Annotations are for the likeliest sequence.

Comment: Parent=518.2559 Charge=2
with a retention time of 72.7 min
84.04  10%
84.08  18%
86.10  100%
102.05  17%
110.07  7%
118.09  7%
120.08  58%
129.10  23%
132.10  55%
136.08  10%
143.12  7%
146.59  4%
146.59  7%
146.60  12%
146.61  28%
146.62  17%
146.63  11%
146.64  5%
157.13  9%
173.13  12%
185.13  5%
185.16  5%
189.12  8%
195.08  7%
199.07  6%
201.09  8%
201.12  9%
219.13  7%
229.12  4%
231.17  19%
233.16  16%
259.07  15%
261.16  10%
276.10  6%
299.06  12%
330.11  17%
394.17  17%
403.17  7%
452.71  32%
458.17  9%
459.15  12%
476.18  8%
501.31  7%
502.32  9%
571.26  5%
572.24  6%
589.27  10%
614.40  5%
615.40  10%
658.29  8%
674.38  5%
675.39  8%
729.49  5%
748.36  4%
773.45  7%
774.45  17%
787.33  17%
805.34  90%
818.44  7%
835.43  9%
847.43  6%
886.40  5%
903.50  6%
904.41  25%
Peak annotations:
84.04,Imm-E-H2O
86.10,Imm-L/I
102.05,Imm-E
132.10,y1+
173.13,internal-LS-CO
201.09,internal-AE
201.12,internal-LS
229.12,internal-EV
231.17,y2+
259.07,b2-NH3+
276.10,b2+
330.11,b3-NH3+
458.17,b4-H2O+
459.15,b4-NH3+
476.18,b4+
571.26,b5-H2O+
572.24,b5-NH3+
589.27,b5+
658.29,b6-H2O+
787.33,b7-H2O+
805.34,b7+
886.40,b8-H2O+
904.41,b8+
Matches:
- QM(ox)AELSEVL, 0.99
Formula: C43H74N10O17S; Precursor error: +1.8 ppm; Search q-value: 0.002; Organism: Homo sapiens; Observed mass: 1034.497 Da; Order not fixed by the main ion series: Q1-M2, A3-E4, S6-E7

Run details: The origin of the sample is Homo sapiens. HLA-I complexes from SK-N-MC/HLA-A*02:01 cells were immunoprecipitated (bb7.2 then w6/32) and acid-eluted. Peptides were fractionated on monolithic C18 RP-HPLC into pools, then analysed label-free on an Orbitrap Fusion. Conditions of this sample: run type: fraction series; strain: SK-N-MC expressing HLA-A*02:01; material: cells; health: Ewing sarcoma; treatment: interferon gamma; dose: 100 IU/mL; time: 24 h; extract: HLA class I peptides (bb7.2 immunoprecipitation); fraction: 4. No protease step here; the peptides were measured undigested. MS/MS on Orbitrap Fusion, fragmentation by HCD.